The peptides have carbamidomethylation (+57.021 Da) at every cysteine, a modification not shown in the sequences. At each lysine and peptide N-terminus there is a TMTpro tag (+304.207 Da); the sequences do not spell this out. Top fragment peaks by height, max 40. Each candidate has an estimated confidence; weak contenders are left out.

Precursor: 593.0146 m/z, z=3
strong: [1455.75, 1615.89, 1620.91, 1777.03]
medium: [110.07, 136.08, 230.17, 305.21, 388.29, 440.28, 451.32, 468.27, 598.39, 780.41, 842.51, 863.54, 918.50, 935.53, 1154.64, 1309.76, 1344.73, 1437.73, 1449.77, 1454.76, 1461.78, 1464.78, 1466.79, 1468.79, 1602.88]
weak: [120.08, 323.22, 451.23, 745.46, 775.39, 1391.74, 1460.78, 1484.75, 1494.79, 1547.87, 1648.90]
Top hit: YPVRDPFFK - 0.99
Theoretical neutral mass: 1776.0220 Da
Precursor error: -0.0 ppm
Explained intensity: 35%
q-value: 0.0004
Source protein: Presequence protease, mitochondrial (PITRM1, A0A9F5J351)
Residues: 21-29
Matched peaks:
ion	m/z
y1	451.32
y2	598.39
y3	745.46
y4	842.51
y8	1309.76
b1	468.27
b5	935.53
b5-17	918.50
a1	440.28
prec	1777.03
imm. F	120.08
imm. Y	136.08
cleaved tag	305.21

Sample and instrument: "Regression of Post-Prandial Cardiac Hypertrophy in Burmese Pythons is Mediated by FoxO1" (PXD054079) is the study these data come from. The sample comes from Python bivittatus. Sample details: material: heart ventricle tissue; mixed: pooled feeding timepoints (TMT multiplex). The proteins underwent trypsin digestion. Instrument of acquisition: Q Exactive HF-X. Charge deconvolution was applied to those fragments whose charge was readable.